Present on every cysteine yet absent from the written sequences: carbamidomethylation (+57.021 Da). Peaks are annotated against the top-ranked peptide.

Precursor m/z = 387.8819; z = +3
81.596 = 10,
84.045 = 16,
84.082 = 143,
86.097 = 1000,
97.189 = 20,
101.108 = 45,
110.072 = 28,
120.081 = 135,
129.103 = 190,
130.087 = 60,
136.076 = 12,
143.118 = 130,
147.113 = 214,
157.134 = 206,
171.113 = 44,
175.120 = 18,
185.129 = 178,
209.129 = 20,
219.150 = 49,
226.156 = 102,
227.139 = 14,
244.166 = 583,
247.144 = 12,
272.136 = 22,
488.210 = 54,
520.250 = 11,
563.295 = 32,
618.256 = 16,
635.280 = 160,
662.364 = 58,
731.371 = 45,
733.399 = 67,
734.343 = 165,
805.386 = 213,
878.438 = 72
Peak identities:
immonium E-H2O: 84.045
immonium K-NH3: 84.082
immonium L/I: 86.097
immonium K: 101.108
immonium F: 120.081
y1-H2O: 129.103
y1-NH3: 130.087
internal AV-CO: 143.118
y1: 147.113
a2: 157.134
internal AV: 171.113
b2: 185.129
internal VF-CO: 219.150
y2-H2O: 226.156
y2-NH3: 227.139
y2: 244.166
internal VF: 247.144
internal RD: 272.136
internal SERD: 488.210
internal FSER: 520.250
y6: 731.371
y7: 878.438
Rank 1: IAVFSERDPK - 0.99
Calculated mass: 1160.6190 Da
Error: +4.2 ppm
Share of listed intensity explained: 80%
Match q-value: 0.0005

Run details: Conditions of this sample: material: dried whole insect powder. Digested with trypsin. The measurements were made on Q Exactive HF.